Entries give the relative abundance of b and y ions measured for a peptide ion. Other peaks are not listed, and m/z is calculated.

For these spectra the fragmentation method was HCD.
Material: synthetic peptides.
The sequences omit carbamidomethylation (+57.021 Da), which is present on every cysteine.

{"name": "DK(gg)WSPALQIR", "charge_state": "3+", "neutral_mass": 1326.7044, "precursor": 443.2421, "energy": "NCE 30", "mz": [175.119,265.176,288.203,316.145,349.221,358.172,364.672,416.262,529.346,544.251,600.383,631.283,697.436,784.468,799.373], "rel": [0.33,0.05,0.25,0.04,0.41,0.18,0.04,0.73,1.00,0.22,0.69,0.42,0.79,0.07,0.10], "ann": ["y1","y4 2+","y2","b4 2+","y6 2+","b2","b5 2+","y3","y4","b3","y5","b4","y6","y7","b6"]}

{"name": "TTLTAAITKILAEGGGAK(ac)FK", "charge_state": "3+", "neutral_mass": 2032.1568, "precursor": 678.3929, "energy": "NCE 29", "mz": [147.113,203.103,268.166,294.181,316.187,417.234,451.271,464.287,488.271,507.813,535.324,559.309,592.345,630.869,649.367,672.393,681.393,706.388,737.935,773.440,808.972,835.431,859.496,901.535,906.468,916.038,966.562,1014.619,1019.552,1127.703,1132.636,1260.731,1361.779], "rel": [0.13,0.51,0.10,0.20,0.07,0.18,0.14,0.16,0.09,0.03,0.09,0.17,0.20,0.21,0.34,0.21,0.35,1.00,0.36,0.71,0.64,0.62,0.85,0.13,0.89,0.68,0.03,0.29,0.54,0.09,0.30,0.04,0.09], "ann": ["y1","b2","y4 2+","y2","b3","b4","b9 2+","y3","b5","b10 2+","y4","b6","y5","y12 2+","y6","b7","y13 2+","y7","y14 2+","b8","y16 2+","y8","y17 2+","b9","y9","y18 2+","y19 2+","b10","y10","b11","y11","y12","y13"]}

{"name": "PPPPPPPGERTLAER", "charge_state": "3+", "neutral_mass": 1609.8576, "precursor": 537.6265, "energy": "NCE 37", "mz": [175.119,195.113,373.219,389.218,514.778,563.304,589.330,611.831,660.357,708.883,757.410,1028.548,1125.601,1222.654], "rel": [0.12,0.18,0.02,0.02,0.11,0.37,0.03,0.84,1.00,0.50,0.05,0.02,0.04,0.05], "ann": ["y1","b2","y6 2+","b4","y9 2+","y10 2+","y5","y11 2+","y12 2+","y13 2+","y14 2+","y9","y10","y11"]}

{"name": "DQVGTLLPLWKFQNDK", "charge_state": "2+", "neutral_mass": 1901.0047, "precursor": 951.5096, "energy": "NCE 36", "mz": [147.113,244.093,262.140,343.161,376.183,400.183,501.230,504.241,588.314,614.314,651.310,779.405,965.484,1078.568,1175.621,1288.705], "rel": [0.03,1.00,0.03,0.14,0.20,0.02,0.09,0.12,0.06,0.06,0.35,0.26,0.20,0.07,0.51,0.09], "ann": ["y1","b2","y2","b3","y3","b4","b5","y4","y9 2+","b6","y5","y6","y7","y8","y9","y10"]}

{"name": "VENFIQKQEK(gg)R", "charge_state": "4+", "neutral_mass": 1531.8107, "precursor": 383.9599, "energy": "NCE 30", "mz": [175.119,229.118,337.683,343.161,401.730,417.257,453.574,465.759,490.230,522.301,546.299,595.836,652.857,674.358,679.857,802.453,930.512,1043.596], "rel": [0.49,0.78,0.02,0.94,0.47,0.57,0.04,0.38,0.32,0.52,0.53,0.62,0.09,1.00,0.13,0.39,0.19,0.04], "ann": ["y1","b2","y4 2+","b3","y5 2+","y2","b10 3+","y6 2+","b4","y7 2+","y3","y8 2+","y9 2+","y4","b10 2+","y5","y6","y7"]}

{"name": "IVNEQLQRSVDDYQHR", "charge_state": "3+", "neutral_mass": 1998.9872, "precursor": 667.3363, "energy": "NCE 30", "mz": [175.119,213.160,327.203,588.281,603.300,652.311,708.853,718.327,772.882,833.354,837.403,894.425,943.959,1019.454], "rel": [0.05,0.15,0.03,0.04,0.07,0.06,0.10,0.07,0.11,0.09,0.15,1.00,0.24,0.02], "ann": ["y1","b2","b3","y9 2+","y4","y10 2+","y11 2+","y5","y12 2+","y6","y13 2+","y14 2+","y15 2+","y8"]}

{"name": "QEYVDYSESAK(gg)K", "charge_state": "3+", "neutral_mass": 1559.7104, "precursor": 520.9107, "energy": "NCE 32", "mz": [147.113,258.108,274.164,382.201,389.251,421.172,460.288,463.733,520.240,521.246,547.320,635.267,676.362,763.394,798.330,885.362,926.458,1041.485], "rel": [0.07,0.19,0.02,0.03,0.31,0.18,0.30,0.02,0.10,0.05,1.00,0.34,0.47,0.46,0.07,0.02,0.07,0.10], "ann": ["y1","b2","y4 2+","y6 2+","y2","b3","y3","y7 2+","b4","y8 2+","y4","b5","y5","y6","b6","b7","y7","y8"]}

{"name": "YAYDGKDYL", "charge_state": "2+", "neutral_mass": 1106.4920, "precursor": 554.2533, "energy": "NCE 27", "mz": [132.102,235.108,295.165,398.171,437.203,472.722,488.706,513.198,538.287,595.309,710.336,813.341,873.399,944.436,976.405], "rel": [0.15,1.00,0.04,0.06,0.17,0.01,0.02,0.04,0.04,0.27,0.34,0.10,0.81,0.26,0.08], "ann": ["y1","b2","y2","b3","y7 2+","y8 2+","b8 2+","b4","y4","y5","y6","b7","y7","y8","b8"]}

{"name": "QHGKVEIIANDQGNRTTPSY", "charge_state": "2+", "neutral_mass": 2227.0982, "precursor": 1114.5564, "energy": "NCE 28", "mz": [266.125,323.146,366.166,451.241,550.310,679.352,792.436,895.427,905.520,931.977,953.487,976.557,981.998,1023.485,1024.019,1050.527,1138.512,1205.627,1252.555,1323.592,1436.676,1549.760,1678.803,1777.871,1962.988], "rel": [0.42,0.17,0.42,0.17,0.17,0.17,0.17,0.25,0.25,0.25,0.08,0.08,0.67,1.00,0.25,0.67,0.17,0.17,0.42,1.00,0.67,0.33,0.42,0.25,0.25], "ann": ["b2","b3","y3","b4","b5","b6","b7","y8","b8","b17 2+","y17 2+","b9","y18 2+","y9","b19 2+","y19 2+","y10","b11","y11","y12","y13","y14","y15","y16","y18"]}